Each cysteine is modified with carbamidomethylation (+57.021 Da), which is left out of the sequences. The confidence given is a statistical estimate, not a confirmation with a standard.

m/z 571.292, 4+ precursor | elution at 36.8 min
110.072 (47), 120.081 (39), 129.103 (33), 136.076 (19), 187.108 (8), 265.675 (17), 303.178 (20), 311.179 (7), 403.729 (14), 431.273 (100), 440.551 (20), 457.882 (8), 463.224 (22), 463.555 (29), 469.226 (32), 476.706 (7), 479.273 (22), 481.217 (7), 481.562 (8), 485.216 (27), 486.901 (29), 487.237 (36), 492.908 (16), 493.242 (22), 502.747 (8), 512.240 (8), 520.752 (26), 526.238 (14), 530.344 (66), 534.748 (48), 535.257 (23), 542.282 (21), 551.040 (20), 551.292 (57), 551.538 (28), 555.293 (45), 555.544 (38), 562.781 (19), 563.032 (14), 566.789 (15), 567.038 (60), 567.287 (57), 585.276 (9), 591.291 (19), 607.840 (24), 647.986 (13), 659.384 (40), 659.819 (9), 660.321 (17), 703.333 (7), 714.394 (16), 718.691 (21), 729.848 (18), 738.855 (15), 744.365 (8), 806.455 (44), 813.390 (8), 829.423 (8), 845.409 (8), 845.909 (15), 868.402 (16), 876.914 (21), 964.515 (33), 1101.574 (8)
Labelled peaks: 431.273 is y4+, 530.344 is y5+ +V, 265.675 is y5++, 659.384 is y6+ +E, 806.455 is y7+ +F, 403.729 is y7++, 964.515 is y9+ +SA, 1101.574 is y10+ +H, 551.292 is y10++, 607.840 is y11++ +L, 714.394 is y13++ +NV, 718.691 is y19+++, 479.273 is b4+, 485.216 is b8++, 534.748 is b9++ +V, 591.291 is b10++ +L, 659.819 is b11++ +H, 703.333 is b12++ +S, 469.226 is b12+++, 738.855 is b13++ +A, 492.908 is b13+++, 876.914 is b15++ +FE, 129.103 is y1-H2O+, 542.282 is y10-H2O++, 476.706 is b8-NH3++, 526.238 is b9-NH3++, 729.848 is b13-H2O++, 868.402 is b15-NH3++, 555.293 is prec-CH4SO++++, 566.789 is prec-H2O++++, 567.038 is prec-NH3++++, 110.072 is Imm-H, 120.081 is Imm-F, 493.242 is b13+++ 13C, 555.544 is prec-CH4SO++++ 13C, 567.287 is prec-NH3++++ 13C
Peptide call: KNVHM(+15.99)NDNVLHSAFEVGARK, 0.99
Chemical formula: C97H156N32O30S | Calculated mass: 2281.1386 Da | Backbone bonds with an ion: 12 of 19 | Species: Homo sapiens | Observed mass: 2281.139 Da

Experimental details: Sampled organism(s): Homo sapiens. Proteins were subjected to digestion with trypsin. Fragmentation technique: HCD.